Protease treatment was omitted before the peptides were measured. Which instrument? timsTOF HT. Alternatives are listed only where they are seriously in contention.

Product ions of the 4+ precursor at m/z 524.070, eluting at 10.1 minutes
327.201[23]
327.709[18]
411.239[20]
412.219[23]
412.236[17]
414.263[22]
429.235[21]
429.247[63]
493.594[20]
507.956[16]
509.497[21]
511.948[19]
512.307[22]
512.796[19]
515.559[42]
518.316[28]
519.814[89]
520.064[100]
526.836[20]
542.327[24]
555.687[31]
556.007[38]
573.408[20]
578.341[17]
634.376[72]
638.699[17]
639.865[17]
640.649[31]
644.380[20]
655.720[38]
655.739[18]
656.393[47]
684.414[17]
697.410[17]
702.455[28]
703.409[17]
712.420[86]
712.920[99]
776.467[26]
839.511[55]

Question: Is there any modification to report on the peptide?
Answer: No modification to report.

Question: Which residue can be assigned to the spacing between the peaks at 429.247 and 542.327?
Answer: That is a gap of 113.080, so it matches leucine or isoleucine (L/I) (residue mass 113.084).

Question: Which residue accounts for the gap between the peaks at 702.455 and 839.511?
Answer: For a gap of 137.056, the match is histidine (H), with residue mass 137.059.

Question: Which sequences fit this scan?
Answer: KGKDIKGVSEIVHEGKKIK
Confidence in the match: almost certain
Other candidates: none in contention

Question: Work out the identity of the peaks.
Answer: b6-NH3^2 327.201, b4-H2O 411.239, b4-NH3 412.219, VSEI internal 429.235, b4 429.247, b10-H2O^2 512.796, prec-NH3^4 519.814, prec-NH3^4 iso1 520.064, b5 542.327, y5 573.408, b11^2 578.341, y11^2 634.376, y18^3 655.720, y6 702.455, y13-H2O^2 703.409, y13^2 712.420, y13^2 iso1 712.920, y14^2 776.467, y7 839.511